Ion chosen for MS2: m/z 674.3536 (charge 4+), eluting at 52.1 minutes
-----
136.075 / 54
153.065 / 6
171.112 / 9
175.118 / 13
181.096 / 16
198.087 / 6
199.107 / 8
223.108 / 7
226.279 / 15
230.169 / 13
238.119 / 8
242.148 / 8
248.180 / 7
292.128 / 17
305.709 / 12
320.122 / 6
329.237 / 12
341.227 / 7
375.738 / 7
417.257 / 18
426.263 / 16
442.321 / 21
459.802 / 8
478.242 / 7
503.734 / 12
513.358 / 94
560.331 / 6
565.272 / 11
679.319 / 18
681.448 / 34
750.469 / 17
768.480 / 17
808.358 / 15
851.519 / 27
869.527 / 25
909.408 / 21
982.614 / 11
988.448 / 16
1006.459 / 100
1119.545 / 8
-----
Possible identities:
1. [TMT6plex]-VLAPASTLQSSYQIPTENSMTAR (0.99)
Mods: a TMT 6/10/11-plex tag on the N-terminus
Cleavages seen: 15 of 22
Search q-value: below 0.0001
From protein: Desmoglein-2 (DSG2, Q14126)
Taxon: Homo sapiens
Neutral mass: 2693.385 Da
Peak identities:
-----
136.075 / 54 (Y immonium)
153.065 / 6 (?)
171.112 / 9 (internal-PT-CO)
175.118 / 13 (y1+)
181.096 / 16 (internal-PT-H2O)
198.087 / 6 (?)
199.107 / 8 (internal-PT)
223.108 / 7 (?)
226.279 / 15 (?)
230.169 / 13 (cleaved tag)
238.119 / 8 (?)
242.148 / 8 (internal-LQ)
248.180 / 7 (?)
292.128 / 17 (internal-YQ)
305.709 / 12 (?)
320.122 / 6 (?)
329.237 / 12 (b1+)
341.227 / 7 (?)
375.738 / 7 (?)
417.257 / 18 (?)
426.263 / 16 (?)
442.321 / 21 (b2+)
459.802 / 8 (?)
478.242 / 7 (y4+)
503.734 / 12 (y9++)
513.358 / 94 (b3+)
560.331 / 6 (?)
565.272 / 11 (y5+)
679.319 / 18 (y6+)
681.448 / 34 (b5+)
750.469 / 17 (b6-H2O+)
768.480 / 17 (b6+)
808.358 / 15 (y7+)
851.519 / 27 (b7-H2O+)
869.527 / 25 (b7+)
909.408 / 21 (y8+)
982.614 / 11 (b8+)
988.448 / 16 (y9-H2O+)
1006.459 / 100 (y9+)
1119.545 / 8 (y10+)
-----

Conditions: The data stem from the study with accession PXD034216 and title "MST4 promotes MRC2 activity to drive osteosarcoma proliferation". The sample is from Homo sapiens. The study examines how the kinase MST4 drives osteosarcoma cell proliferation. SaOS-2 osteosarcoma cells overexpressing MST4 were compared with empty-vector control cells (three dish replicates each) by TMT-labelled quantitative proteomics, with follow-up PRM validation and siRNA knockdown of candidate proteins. Sample conditions: strain: SaOS-2; material: osteosarcoma cells; tmt mix: MST4 overexpression and empty vector control, three replicates each. Proteins were subjected to digestion with trypsin. Fragmentation by HCD; spectra measured on Orbitrap Fusion.